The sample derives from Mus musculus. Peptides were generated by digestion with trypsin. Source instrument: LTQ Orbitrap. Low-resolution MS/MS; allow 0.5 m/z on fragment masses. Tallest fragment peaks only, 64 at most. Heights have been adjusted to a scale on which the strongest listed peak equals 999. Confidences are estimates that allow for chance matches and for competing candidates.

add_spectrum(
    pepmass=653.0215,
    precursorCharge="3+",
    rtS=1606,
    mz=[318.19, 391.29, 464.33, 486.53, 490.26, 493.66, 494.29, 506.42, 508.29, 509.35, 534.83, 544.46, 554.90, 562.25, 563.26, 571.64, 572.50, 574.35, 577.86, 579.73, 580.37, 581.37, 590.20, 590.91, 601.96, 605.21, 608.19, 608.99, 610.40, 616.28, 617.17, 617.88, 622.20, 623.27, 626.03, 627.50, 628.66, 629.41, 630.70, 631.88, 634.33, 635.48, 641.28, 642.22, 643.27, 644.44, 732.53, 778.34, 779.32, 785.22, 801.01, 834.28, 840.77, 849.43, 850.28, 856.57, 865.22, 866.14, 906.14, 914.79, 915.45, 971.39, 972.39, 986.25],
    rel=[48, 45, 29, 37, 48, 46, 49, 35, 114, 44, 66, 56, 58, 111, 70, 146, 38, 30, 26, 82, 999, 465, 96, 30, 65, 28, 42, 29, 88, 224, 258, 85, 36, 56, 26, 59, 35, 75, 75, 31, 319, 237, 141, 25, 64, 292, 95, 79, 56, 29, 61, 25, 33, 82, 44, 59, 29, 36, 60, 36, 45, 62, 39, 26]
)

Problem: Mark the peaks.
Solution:
494.29: b4+
562.25: y10++
590.20: b11++
622.20: b6+
732.53: y14++
778.34: y7+
801.01: y15++
849.43: y8+
850.28: y8+ isotope
971.39: b9+
972.39: b9+ isotope

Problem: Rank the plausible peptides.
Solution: KVEHGALVHHAGTVTC[+57.0215]LK - confident, 99%

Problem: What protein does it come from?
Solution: p21-activated protein kinase-interacting protein 1 (Pak1ip1, Q9DCE5), residues 72 to 89.

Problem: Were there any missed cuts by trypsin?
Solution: Yes, 1; the enzyme did not cut after K1.

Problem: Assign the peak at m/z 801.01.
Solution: The ion at m/z 801.01 is y15++, corresponding to the last 15 residues (HGALVHHAGTVTCLK), charge 2+.

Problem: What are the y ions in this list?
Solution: y7, y8, y10, y14 and y15.